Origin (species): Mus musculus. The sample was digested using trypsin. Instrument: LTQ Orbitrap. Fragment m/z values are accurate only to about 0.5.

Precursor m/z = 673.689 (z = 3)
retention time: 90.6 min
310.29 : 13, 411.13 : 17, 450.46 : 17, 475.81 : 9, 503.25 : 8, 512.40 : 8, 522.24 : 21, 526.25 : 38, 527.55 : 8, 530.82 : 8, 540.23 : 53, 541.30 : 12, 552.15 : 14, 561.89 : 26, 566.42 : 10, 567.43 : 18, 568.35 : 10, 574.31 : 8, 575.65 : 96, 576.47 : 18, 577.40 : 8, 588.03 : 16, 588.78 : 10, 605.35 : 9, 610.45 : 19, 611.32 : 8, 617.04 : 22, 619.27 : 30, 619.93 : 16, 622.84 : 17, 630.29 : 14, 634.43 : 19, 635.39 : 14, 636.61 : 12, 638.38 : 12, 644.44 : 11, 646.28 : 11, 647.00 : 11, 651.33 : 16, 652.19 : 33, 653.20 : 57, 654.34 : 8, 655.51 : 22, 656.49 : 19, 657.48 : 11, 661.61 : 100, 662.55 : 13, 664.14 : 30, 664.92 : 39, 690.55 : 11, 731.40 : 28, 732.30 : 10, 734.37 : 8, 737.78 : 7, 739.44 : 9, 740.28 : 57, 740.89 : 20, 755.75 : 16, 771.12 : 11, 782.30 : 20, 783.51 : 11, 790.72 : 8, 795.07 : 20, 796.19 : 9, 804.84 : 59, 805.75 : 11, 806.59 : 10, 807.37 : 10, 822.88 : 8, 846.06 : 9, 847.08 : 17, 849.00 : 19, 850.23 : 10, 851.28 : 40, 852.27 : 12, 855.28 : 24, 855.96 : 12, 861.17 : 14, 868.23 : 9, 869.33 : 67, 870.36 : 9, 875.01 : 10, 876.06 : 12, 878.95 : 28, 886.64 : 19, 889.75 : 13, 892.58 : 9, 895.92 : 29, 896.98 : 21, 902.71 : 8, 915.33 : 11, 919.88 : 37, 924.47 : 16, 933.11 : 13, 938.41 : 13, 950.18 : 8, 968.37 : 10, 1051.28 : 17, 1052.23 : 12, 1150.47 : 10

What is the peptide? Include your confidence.
FSHPEIVQLVSELETER[+6.0201] (0.99)

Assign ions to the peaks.
y2 (310.29), y3 (411.13), b9 2+ (526.25), y4 (540.23), b10 2+ (575.65), y10 2+ (605.35), b11 2+ (619.27), y5 (653.20), y5 isotope (654.34), b13 2+ (740.28), y6 (782.30), b14 2+ (804.84), b15 2+ (855.28), y7 (869.33), y7 isotope (870.36), b16 2+ (919.88), b8 (938.41), y8 (968.37), b10 (1150.47)

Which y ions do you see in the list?
y2, y3, y4, y5, y6, y7, y8 and y10.

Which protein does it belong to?
5'-deoxynucleotidase HDDC2 (Hddc2, Q3SXD3), residues 170 to 186.